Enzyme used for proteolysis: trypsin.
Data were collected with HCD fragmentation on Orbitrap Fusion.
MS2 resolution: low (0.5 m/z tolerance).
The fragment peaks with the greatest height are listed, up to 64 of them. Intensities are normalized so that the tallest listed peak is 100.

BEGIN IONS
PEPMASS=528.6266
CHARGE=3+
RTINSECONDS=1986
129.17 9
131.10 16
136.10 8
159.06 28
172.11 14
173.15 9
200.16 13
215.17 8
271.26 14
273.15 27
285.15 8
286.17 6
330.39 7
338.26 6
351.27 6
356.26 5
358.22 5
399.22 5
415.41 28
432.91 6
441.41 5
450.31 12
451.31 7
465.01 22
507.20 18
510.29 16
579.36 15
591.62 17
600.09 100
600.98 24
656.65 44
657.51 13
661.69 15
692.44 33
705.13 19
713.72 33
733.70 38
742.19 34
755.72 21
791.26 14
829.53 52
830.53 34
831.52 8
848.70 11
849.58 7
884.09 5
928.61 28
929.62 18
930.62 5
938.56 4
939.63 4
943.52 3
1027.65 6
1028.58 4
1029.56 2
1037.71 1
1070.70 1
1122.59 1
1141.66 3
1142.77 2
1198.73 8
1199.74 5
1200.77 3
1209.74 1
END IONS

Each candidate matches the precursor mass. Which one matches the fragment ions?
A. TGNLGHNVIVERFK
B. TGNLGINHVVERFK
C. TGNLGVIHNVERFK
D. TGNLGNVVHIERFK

Candidate D, TGNLGNVVHIERFK. A count of matched b and y ions gives 11 for A, 11 for B, 12 for C and 17 for D.

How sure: 0.99
Peaks accounted for:
- y3, 450.31
- y4, 579.36
- y5, 692.44
- y6, 829.53
- y6++, 415.41
- y7, 928.61
- y7++, 465.01
- y8, 1027.65
- y9, 1141.66
- y10, 1198.73
- y10++, 600.09
- y11++, 656.65
- y12++, 713.72
- y13++, 742.19
- b2, 159.06
- b3, 273.15
- y1-H2O, 129.17
- a2, 131.10
- a4, 358.22
- y6 M+1, 830.53
- y7 M+1, 929.62
- y8 M+1, 1028.58
- y9 M+1, 1142.77
- y10 M+1, 1199.74